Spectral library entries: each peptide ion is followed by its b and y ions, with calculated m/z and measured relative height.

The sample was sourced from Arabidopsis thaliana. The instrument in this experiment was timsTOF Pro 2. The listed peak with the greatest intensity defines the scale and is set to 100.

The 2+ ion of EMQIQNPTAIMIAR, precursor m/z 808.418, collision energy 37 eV
359.240 47 y3+
389.149 12 b3+
490.281 81 y4+
502.233 39 b4+
603.365 23 y5+
630.292 74 b5+
744.334 25 b6+
775.449 60 y7+
872.502 100 y8+
986.545 37 y9+
1114.604 30 y10+
1126.556 11 b10+
1227.688 36 y11+

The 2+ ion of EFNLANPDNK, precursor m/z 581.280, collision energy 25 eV
391.161 75 b3+
473.235 68 y4+
504.245 100 b4+
575.282 78 b5+
587.278 69 y5+
658.315 79 y6+
771.400 40 y7+
885.442 85 y8+
1015.448 38 b9+

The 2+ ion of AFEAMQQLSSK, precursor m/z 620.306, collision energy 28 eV
219.113 75 b2+
321.177 33 y3+
348.155 56 b3+
419.193 21 b4+
434.261 81 y4+
550.233 56 b5+
562.320 55 y5+
678.292 65 b6+
690.378 45 y6+
806.350 56 b7+
821.419 91 y7+
892.456 100 y8+
1021.498 100 y9+

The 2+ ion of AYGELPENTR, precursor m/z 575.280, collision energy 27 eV
292.129 63 b3+
421.172 25 b4+
519.252 36 y4+
534.256 10 b5+
616.305 79 y5+
729.389 83 y6+
858.432 38 y7+
915.453 100 y8+

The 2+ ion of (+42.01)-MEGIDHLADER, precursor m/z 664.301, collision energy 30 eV
419.188 55 y3+
490.226 100 y4+
725.292 83 b6+
740.369 39 y6+
855.396 70 y7+
1025.501 59 y9+
1153.483 37 b10+

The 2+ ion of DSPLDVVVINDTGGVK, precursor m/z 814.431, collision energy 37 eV
300.119 82 b3+
360.224 65 y4+
413.203 53 b4+
528.230 100 b5+
627.298 90 b6+
690.342 64 y7+
726.367 84 b7+
803.426 63 y8+
825.435 48 b8+
902.494 56 y9+
938.519 53 b9+
1001.563 77 y10+
1100.631 28 y11+
1215.658 45 y12+
1481.748 22 b15+

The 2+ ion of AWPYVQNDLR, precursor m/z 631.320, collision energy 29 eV
258.124 67 b2+
288.203 67 y2+
403.230 63 y3+
518.240 48 b4+
645.331 49 y5+
744.400 50 y6+
907.463 27 y7+
1004.516 100 y8+